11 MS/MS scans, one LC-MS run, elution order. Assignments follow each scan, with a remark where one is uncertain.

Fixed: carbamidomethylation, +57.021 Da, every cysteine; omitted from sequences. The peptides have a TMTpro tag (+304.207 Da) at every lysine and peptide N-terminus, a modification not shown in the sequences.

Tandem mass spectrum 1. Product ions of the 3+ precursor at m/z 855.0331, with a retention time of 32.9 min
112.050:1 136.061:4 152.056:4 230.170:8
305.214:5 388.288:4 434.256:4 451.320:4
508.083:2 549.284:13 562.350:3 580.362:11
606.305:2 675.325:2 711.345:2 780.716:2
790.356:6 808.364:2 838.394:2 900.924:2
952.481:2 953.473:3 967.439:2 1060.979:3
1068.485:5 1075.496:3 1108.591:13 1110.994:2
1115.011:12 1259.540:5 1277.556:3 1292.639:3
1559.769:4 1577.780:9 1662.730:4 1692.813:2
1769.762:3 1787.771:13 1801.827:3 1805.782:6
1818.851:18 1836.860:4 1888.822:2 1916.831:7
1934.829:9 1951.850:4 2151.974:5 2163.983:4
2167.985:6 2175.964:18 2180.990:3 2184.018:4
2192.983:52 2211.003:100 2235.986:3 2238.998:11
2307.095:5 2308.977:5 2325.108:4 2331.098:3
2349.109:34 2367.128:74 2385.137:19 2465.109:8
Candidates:
#1 EDGS[+79.9663]DRES[+79.9663]DREQDEK	0.90
Marked peaks: 305.214 [tag ion]; 434.256 [b(1)]; 451.320 [y(1)]; 549.284 [b(2)]; 562.350 [y(2)-H2O]; 580.362 [y(2)]; 606.305 [b(3)]; 675.325 [b(4)-H3PO4]; 711.345 [y(9)-H3PO4 2+]; 790.356 [b(5)-H3PO4]; 952.481 [y(5)]; 1075.496 [b(7)-H3PO4]; 1108.591 [y(6)]; 1292.639 [y(8)-H3PO4]; 1577.780 [y(10)-H3PO4]; 1692.813 [y(11)-H3PO4]; 1916.831 [y(13)-H3PO4]

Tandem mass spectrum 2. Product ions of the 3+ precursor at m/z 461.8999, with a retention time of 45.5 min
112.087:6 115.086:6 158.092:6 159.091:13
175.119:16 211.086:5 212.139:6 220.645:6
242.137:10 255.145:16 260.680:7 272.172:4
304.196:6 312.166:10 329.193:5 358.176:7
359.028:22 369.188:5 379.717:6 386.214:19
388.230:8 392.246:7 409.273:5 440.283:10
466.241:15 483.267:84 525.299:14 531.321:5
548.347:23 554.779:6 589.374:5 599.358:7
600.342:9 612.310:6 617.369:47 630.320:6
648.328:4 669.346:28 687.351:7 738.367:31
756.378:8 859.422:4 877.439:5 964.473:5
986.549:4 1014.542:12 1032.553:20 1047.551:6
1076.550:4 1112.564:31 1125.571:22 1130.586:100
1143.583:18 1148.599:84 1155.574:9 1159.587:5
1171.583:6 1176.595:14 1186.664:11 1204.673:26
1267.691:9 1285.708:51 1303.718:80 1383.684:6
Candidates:
#1 SRS[+79.9663]WPGGPR	0.99
Marked peaks: 112.087 [imm. R-NH3]; 158.092 [y(1)-NH3]; 159.091 [imm. W]; 175.119 [y(1)]; 242.137 [y(5) 2+]; 255.145 [y(2)-NH3]; 272.172 [y(2)]; 312.166 [y(3)-NH3]; 329.193 [y(3)]; 358.176 [b(3) 2+]; 369.188 [y(4)-NH3]; 386.214 [y(4)]; 392.246 [b(1)]; 466.241 [y(5)-NH3]; 483.267 [y(5)]; 531.321 [b(2)-NH3]; 548.347 [b(2)]; 617.369 [b(3)-H3PO4]; 669.346 [y(6)]; 687.351 [a(3)]; 738.367 [y(7)-H3PO4]; 1014.542 [b(7)-H3PO4]; 1383.684 [parent]

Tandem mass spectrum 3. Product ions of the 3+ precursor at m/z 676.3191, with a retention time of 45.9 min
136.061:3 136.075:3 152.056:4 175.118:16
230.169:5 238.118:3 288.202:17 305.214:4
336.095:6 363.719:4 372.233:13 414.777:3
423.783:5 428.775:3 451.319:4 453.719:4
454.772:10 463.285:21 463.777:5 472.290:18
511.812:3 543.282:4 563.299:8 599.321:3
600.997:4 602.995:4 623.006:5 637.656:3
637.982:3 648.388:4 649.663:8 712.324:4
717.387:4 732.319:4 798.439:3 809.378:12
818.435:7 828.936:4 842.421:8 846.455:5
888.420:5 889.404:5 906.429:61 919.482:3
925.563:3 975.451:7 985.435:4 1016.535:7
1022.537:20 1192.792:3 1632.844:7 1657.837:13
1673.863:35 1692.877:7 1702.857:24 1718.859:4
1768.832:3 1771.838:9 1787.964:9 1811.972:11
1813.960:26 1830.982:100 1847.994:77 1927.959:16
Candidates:
#1 RRGS[+79.9663]LS[+79.9663]PPSSAYER	0.90
Marked peaks: 136.075 [imm. Y]; 175.118 [y(1)]; 305.214 [tag ion]; 372.233 [b(4)-H3PO4 2+]; 428.775 [b(5)-H3PO4 2+]; 453.719 [y(8) 2+]; 712.324 [y(6)]; 809.378 [y(7)]; 888.420 [y(8)-H2O]; 889.404 [y(8)-NH3]; 906.429 [y(8)]; 975.451 [y(9)-H3PO4]

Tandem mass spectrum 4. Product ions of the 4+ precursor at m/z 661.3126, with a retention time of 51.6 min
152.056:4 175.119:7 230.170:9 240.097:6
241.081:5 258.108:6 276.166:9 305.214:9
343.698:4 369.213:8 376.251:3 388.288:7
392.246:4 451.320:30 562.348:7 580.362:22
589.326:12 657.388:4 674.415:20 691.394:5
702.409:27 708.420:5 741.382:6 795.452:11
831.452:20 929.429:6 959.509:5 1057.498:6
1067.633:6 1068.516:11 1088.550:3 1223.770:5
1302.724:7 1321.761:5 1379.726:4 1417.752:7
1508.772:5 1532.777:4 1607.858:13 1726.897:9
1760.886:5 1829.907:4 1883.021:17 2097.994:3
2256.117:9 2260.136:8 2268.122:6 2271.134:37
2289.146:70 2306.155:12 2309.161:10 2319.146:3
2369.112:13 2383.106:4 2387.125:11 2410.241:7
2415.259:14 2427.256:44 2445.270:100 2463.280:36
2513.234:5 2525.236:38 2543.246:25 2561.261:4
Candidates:
#1 SS[+79.9663]RS[+79.9663]VEDDKEGHLVCR	0.70
#2 S[+79.9663]SRS[+79.9663]VEDDKEGHLVCR	0.10
Positional isomers that this scan does not fully resolve.
Marked peaks (first sequence): 175.119 [y(1)]; 305.214 [tag ion]; 392.246 [b(1)]; 741.382 [y(6)]; 1302.724 [y(8)]; 1417.752 [y(9)]; 1532.777 [y(10)]; 1760.886 [y(12)]; 1829.907 [y(13)-H3PO4]

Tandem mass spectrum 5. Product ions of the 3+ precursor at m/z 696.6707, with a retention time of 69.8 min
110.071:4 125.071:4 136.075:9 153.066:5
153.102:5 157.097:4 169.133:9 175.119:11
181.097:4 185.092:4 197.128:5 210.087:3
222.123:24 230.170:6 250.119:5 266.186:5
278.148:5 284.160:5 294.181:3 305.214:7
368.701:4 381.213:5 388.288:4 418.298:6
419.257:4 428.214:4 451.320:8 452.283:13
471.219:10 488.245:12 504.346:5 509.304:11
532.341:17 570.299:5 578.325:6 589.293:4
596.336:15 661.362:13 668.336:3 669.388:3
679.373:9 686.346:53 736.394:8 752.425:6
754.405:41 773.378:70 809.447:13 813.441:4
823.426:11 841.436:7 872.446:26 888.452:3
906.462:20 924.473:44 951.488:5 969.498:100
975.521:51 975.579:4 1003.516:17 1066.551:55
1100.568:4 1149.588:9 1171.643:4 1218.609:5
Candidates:
#1 FGSTGST[+79.9663]PPVSPTPSER	0.98
Marked peaks: 157.097 [int(SP-CO)]; 169.133 [int(PV-CO)]; 175.119 [y(1)]; 185.092 [int(SP)]; 197.128 [int(PV)]; 284.160 [int(PVS)]; 294.181 [int(PPV)]; 305.214 [tag ion]; 381.213 [int(PPVS)]; 428.214 [y(8)-NH3 2+]; 452.283 [b(1)]; 471.219 [y(4)-NH3]; 488.245 [y(4)]; 509.304 [b(2)]; 578.325 [b(3)-H2O]; 589.293 [y(5)]; 596.336 [b(3)]; 668.336 [y(6)-H2O]; 679.373 [b(4)-H2O]; 686.346 [y(6)]; 736.394 [b(5)-H2O]; 754.405 [b(5)]; 773.378 [y(7)]; 813.441 [a(6)]; 823.426 [b(6)-H2O]; 841.436 [b(6)]; 872.446 [y(8)]; 924.473 [b(7)-H3PO4]; 951.488 [y(9)-H2O]; 969.498 [y(9)]; 1066.551 [y(10)]; 1149.588 [y(11)-H3PO4]

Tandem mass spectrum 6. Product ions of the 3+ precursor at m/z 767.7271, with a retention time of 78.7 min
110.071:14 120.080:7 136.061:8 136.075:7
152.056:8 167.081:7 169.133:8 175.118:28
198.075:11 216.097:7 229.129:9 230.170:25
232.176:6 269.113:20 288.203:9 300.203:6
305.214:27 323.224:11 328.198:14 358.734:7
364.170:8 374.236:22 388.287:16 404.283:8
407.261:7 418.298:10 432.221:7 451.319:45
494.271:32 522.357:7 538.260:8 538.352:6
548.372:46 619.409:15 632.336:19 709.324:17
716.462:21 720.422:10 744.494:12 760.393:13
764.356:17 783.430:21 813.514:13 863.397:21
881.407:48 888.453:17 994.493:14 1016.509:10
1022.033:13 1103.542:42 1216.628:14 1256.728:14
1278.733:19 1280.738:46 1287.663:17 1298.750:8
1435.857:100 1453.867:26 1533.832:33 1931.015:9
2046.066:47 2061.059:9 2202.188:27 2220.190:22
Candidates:
#1 VEKYEIS[+79.9663]PEAYER	0.85
#2 VEKY[+79.9663]EISPEAYER	0.05
Positional isomers that this scan does not fully resolve.
Marked peaks (first sequence): 136.075 [imm. Y]; 175.118 [y(1)]; 305.214 [tag ion]; 404.283 [b(1)]; 538.260 [y(4)]; 720.422 [b(7)-H3PO4 2+]; 760.393 [b(7)-H2O 2+]; 764.356 [y(6)]

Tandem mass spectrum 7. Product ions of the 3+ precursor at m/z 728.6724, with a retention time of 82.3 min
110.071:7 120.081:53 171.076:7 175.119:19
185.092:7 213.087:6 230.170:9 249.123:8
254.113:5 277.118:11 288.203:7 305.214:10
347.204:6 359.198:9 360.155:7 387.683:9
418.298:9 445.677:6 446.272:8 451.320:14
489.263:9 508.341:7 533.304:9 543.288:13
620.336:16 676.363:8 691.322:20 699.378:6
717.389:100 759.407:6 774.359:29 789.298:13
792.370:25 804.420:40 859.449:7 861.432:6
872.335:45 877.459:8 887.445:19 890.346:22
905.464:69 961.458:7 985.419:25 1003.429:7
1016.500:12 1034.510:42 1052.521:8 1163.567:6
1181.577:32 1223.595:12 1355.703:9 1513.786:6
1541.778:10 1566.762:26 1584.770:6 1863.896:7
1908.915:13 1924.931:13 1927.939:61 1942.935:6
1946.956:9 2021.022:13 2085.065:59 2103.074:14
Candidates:
#1 SDS[+79.9663]DTLFETSPSSVATR	0.50
#2 S[+79.9663]DSDTLFETSPSSVATR	0.50
Positional isomers that this scan does not fully resolve.
Marked peaks (first sequence): 120.081 [imm. F]; 175.119 [y(1)]; 185.092 [int(SP)]; 249.123 [int(FE-CO)]; 277.118 [int(FE)]; 305.214 [tag ion]; 347.204 [y(3)]; 359.198 [y(7) 2+]; 446.272 [y(4)]; 489.263 [b(2)-H2O]; 533.304 [y(5)]; 620.336 [y(6)]; 691.322 [b(4)-H3PO4]; 699.378 [y(7)-H2O]; 717.389 [y(7)]; 789.298 [b(4)]; 792.370 [b(5)-H3PO4]; 804.420 [y(8)]; 872.335 [b(5)-H2O]; 890.346 [b(5)]; 905.464 [y(9)]; 985.419 [b(6)-H2O]; 1003.429 [b(6)]; 1016.500 [y(10)-H2O]; 1034.510 [y(10)]; 1052.521 [b(7)-H3PO4]; 1163.567 [y(11)-H2O]; 1181.577 [y(11)]

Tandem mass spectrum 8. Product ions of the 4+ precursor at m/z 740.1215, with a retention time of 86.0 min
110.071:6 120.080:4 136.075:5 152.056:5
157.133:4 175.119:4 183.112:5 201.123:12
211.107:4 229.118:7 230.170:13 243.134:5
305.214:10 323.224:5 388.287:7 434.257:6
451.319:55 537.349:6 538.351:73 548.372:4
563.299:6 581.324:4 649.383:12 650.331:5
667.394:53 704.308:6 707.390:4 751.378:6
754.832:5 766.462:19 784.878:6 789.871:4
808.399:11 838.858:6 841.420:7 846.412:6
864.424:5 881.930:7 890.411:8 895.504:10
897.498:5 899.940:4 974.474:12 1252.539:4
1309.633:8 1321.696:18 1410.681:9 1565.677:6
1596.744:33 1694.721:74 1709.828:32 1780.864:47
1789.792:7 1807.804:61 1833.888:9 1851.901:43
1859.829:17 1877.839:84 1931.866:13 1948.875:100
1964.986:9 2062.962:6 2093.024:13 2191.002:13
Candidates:
#1 EESTGPS[+79.9663]PTHTGELAAIEVESK	0.95
Marked peaks: 110.071 [imm. H]; 201.123 [int(EV-CO)]; 211.107 [int(EV-H2O)]; 229.118 [int(EV)]; 243.134 [int(EL)]; 305.214 [tag ion]; 434.257 [b(1)]; 451.319 [y(1)]; 538.351 [y(2)]; 563.299 [b(2)]; 649.383 [y(3)-H2O]; 650.331 [b(3)]; 667.394 [y(3)]; 704.308 [b(10) 2+]; 751.378 [b(4)]; 754.832 [b(11) 2+]; 766.462 [y(4)]; 808.399 [b(5)]; 838.858 [b(13)-H2O 2+]; 895.504 [y(5)]; 974.474 [b(7)-H3PO4]; 1252.539 [b(9)-H2O]; 1309.633 [b(10)-H3PO4]; 1410.681 [b(11)-H3PO4]; 1565.677 [b(12)]; 1596.744 [b(13)-H3PO4]; 1694.721 [b(13)]; 1709.828 [b(14)-H3PO4]; 1780.864 [b(15)-H3PO4]; 1789.792 [b(14)-H2O]; 1807.804 [b(14)]; 1851.901 [b(16)-H3PO4]; 1931.866 [b(16)-H2O]; 1964.986 [b(17)-H3PO4]; 2062.962 [b(17)]

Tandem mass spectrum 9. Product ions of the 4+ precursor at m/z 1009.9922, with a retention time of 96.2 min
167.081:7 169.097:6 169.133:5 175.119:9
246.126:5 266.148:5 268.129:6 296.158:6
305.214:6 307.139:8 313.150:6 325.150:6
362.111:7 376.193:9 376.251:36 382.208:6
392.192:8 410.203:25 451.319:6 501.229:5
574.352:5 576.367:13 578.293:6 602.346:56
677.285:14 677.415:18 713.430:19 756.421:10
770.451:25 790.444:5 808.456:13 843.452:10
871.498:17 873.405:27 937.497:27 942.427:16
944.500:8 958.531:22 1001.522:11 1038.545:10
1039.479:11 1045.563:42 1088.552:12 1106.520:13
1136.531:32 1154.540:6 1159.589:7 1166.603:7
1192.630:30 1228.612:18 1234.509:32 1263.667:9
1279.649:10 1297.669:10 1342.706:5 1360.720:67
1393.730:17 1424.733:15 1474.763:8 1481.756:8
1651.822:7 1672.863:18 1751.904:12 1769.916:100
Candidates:
#1 APEPGSTGSAS[+79.9663]PVGSTPSTGSAPPTNPAFSSTGPASGLLR	0.98
Marked peaks: 169.097 [int(AP)]; 175.119 [y(1)]; 266.148 [int(APP)]; 296.158 [int(PPT)]; 305.214 [tag ion]; 313.150 [int(PTN)]; 376.251 [b(1)]; 410.203 [int(PPTN)]; 501.229 [int(PSTGSA)]; 574.352 [a(3)]; 578.293 [int(PPTNPA)]; 602.346 [b(3)]; 713.430 [y(7)]; 756.421 [b(5)]; 770.451 [y(8)]; 843.452 [b(6)]; 871.498 [y(9)]; 944.500 [b(7)]; 958.531 [y(10)]; 1001.522 [b(8)]; 1045.563 [y(11)]; 1088.552 [b(9)]; 1159.589 [b(10)]; 1192.630 [y(12)]; 1228.612 [b(11)-H3PO4]; 1263.667 [y(13)]; 1342.706 [y(14)-H2O]; 1360.720 [y(14)]; 1424.733 [b(13)-H3PO4]; 1474.763 [y(15)]; 1481.756 [b(14)-H3PO4]; 1672.863 [y(17)]; 1751.904 [y(18)-H2O]; 1769.916 [y(18)]

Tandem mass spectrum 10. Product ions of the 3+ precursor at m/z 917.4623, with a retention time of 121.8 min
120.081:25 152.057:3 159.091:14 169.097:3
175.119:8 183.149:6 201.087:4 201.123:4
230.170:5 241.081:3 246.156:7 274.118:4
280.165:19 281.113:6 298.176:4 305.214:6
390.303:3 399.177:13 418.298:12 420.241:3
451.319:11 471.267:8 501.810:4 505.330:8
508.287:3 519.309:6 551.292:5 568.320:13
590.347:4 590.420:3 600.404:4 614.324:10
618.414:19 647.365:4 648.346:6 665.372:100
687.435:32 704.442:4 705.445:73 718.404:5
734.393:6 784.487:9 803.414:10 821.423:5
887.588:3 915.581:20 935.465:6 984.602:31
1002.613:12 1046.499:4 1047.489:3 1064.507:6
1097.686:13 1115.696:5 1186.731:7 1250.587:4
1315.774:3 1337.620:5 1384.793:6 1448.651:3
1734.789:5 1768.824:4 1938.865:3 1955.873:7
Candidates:
#1 LSLSPISLAESWENSS[+79.9663]PPPQAR	0.95
Marked peaks: 159.091 [imm. W]; 175.119 [y(1)]; 201.087 [int(AE)]; 201.123 [int(SL)]; 246.156 [y(2)]; 274.118 [int(SW)]; 280.165 [int(LSP-H2O)]; 298.176 [int(LSP)]; 305.214 [tag ion]; 390.303 [a(1)]; 418.298 [b(1)]; 471.267 [y(4)]; 505.330 [b(2)]; 551.292 [y(5)-NH3]; 568.320 [y(5)]; 590.420 [a(3)]; 600.404 [b(3)-H2O]; 618.414 [b(3)]; 648.346 [y(6)-NH3]; 665.372 [y(6)]; 687.435 [b(4)-H2O]; 705.445 [b(4)]; 734.393 [y(7)-H3PO4]; 784.487 [b(5)-H2O]; 821.423 [y(8)-H3PO4]; 887.588 [a(6)]; 915.581 [b(6)]; 935.465 [y(9)-H3PO4]; 984.602 [b(7)-H2O]; 1002.613 [b(7)]; 1064.507 [y(10)-H3PO4]; 1097.686 [b(8)-H2O]; 1115.696 [b(8)]; 1186.731 [b(9)]; 1250.587 [y(11)-H3PO4]; 1315.774 [b(10)]; 1337.620 [y(12)-H3PO4]; 1384.793 [b(11)-H2O]

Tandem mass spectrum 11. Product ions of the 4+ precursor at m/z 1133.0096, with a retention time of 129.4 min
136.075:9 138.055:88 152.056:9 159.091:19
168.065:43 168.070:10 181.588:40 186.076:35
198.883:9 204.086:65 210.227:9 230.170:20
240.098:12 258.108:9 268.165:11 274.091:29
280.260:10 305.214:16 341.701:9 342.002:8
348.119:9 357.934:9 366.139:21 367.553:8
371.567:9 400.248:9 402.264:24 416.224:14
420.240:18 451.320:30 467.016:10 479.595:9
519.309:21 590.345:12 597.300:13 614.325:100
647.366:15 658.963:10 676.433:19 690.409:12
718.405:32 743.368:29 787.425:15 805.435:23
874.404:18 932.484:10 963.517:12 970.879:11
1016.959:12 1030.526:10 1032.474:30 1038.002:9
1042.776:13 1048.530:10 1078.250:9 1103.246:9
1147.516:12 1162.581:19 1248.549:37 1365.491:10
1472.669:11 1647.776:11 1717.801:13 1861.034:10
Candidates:
#1 DVAGASWGNVS[+79.9663]GEEEEEEDGPAVLVEQLTDSAMEPTGPSR	0.90
Marked peaks: 159.091 [imm. W]; 268.165 [int(PAV)]; 305.214 [tag ion]; 416.224 [y(4)]; 420.240 [b(1)]; 519.309 [b(2)]; 590.345 [b(3)]; 597.300 [y(6)-NH3]; 614.325 [y(6)]; 647.366 [b(4)]; 690.409 [a(5)]; 718.405 [b(5)]; 743.368 [y(7)]; 787.425 [b(6)-H2O]; 805.435 [b(6)]; 874.404 [y(8)]; 1030.526 [b(8)-H2O]; 1032.474 [y(10)]; 1048.530 [b(8)]; 1162.581 [b(9)]; 1248.549 [y(12)]; 1472.669 [y(14)-NH3]; 1717.801 [y(16)]

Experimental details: Taxon: Mus musculus. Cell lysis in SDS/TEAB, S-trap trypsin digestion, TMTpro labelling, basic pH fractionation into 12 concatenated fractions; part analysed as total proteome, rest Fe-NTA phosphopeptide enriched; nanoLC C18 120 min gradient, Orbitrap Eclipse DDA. Experimental condition: material: chondrocytes; extract: phosphopeptide enriched (Fe-NTA); fraction: 08. Protease used: trypsin.